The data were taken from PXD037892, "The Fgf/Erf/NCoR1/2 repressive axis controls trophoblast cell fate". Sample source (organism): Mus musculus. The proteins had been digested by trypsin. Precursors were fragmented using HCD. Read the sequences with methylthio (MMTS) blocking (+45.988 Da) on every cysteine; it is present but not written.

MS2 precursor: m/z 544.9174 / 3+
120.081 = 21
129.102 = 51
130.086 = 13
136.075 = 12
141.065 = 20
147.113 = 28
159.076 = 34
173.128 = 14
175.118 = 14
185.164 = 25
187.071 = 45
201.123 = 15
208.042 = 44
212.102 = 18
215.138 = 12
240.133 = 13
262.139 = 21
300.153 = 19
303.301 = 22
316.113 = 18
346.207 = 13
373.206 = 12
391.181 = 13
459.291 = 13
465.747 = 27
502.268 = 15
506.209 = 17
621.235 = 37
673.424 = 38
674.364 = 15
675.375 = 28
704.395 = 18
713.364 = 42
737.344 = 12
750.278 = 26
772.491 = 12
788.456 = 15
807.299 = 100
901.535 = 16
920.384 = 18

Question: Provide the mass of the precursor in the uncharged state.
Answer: The calculation (m/z − 1.00728) × 3 returns 1631.730 Da.

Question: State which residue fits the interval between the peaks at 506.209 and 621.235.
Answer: The gap amounts to 115.026; the matching residue is aspartate (D) at residue mass 115.027.

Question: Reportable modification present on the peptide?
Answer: Nope.

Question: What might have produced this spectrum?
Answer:
1. MKLEPNLGEDDEDK (99%)

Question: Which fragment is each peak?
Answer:
ion	m/z
y1-H2O	129.10
y1-NH3	130.09
y1	147.11
y2	262.14
int. LGE	300.15
y3	391.18
b4	502.27
y4	506.21
y5	621.24
b6	713.36
y6	750.28
y7	807.30
y8	920.38